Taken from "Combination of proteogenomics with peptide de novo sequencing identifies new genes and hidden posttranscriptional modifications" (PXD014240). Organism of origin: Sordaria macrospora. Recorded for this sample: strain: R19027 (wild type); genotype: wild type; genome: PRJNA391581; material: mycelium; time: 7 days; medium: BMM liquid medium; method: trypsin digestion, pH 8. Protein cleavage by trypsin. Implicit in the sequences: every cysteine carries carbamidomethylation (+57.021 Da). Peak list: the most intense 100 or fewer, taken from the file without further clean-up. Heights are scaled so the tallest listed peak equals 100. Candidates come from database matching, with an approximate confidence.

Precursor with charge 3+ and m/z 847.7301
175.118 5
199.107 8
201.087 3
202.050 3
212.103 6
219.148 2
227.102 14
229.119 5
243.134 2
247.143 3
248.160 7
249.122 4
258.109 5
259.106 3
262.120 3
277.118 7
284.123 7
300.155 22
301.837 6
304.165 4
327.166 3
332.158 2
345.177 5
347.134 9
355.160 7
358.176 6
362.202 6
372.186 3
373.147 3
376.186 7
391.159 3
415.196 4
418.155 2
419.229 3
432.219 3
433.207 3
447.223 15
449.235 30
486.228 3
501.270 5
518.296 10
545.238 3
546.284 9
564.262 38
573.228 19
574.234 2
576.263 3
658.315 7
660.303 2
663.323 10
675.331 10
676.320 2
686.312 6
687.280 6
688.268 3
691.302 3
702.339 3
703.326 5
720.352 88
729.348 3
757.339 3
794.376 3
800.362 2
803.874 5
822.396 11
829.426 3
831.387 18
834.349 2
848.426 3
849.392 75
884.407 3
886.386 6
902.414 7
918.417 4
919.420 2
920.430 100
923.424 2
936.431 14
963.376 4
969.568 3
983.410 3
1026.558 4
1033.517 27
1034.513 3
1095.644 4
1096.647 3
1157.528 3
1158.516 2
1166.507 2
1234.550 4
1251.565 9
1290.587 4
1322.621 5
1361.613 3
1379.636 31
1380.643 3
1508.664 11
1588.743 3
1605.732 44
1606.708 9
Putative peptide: GLEFVEFNPEGAW[Dioxidation]LAEGVDSNTK
Estimated probability: 90%
Modifications: dioxidation on W13; Formula: C113H165N27O40; Theoretical neutral mass: 2540.1707 Da; Matched intensity: 85%; Backbone bonds with an ion: 18 of 22; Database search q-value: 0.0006; Source protein: DUF866 domain protein (SMACR_06259, A0A8S8ZHK9); Position in protein: 104-126; Observed mass: 2540.168 Da; Order not shown by the fragments: G1-E3, P9-E10, T22-K23
Fragment assignments: 199.11 is PE-CO internal, 201.09 is AE internal, 212.10 is NP internal, 219.15 is FV-CO internal, 227.10 is PE internal, 229.12 is VE internal, 243.13 is LE internal, 247.14 is FV internal, 248.16 is y2, 249.12 is EF-CO internal, 258.11 is EGA internal, 259.11 is EF-H2O internal, 262.12 is FN internal, 277.12 is EF internal, 284.12 is PEG internal, 300.16 is b3, 304.17 is W[Dioxidation]L-CO internal, 332.16 is W[Dioxidation]L internal, 345.18 is y3-NH3, 347.13 is GAW[Dioxidation] internal, 355.16 is PEGA internal, 358.18 is EFV-H2O internal, 362.20 is y3, 373.15 is EFN-H2O internal, 376.19 is EFV internal, 391.16 is EFN internal, 418.16 is DSNT internal, 419.23 is a4, 447.22 is b4, 449.24 is y4, 518.30 is a5, 546.28 is b5, 564.26 is y5, 573.23 is PEGAW[Dioxidation] internal, 574.23 is PEGAW[Dioxidation] internal+i, 663.32 is y6, 675.33 is b6, 686.31 is PEGAW[Dioxidation]L internal, 702.34 is y7-H2O, 703.33 is y7-NH3, 720.35 is y7, 794.38 is y15-H2O(2+), 822.40 is b7, 831.39 is y8-H2O, 849.39 is y8, 902.41 is y9-H2O, 918.42 is b8-H2O, 919.42 is b8-H2O+i, 920.43 is y9, 936.43 is b8, 1033.52 is y10, 1034.51 is y10+i, 1234.55 is y11-NH3, 1251.57 is y11, 1290.59 is b12, 1322.62 is y12, 1361.61 is y13-H2O, 1379.64 is y13, 1380.64 is y13+i, 1508.66 is b13, 1605.73 is y15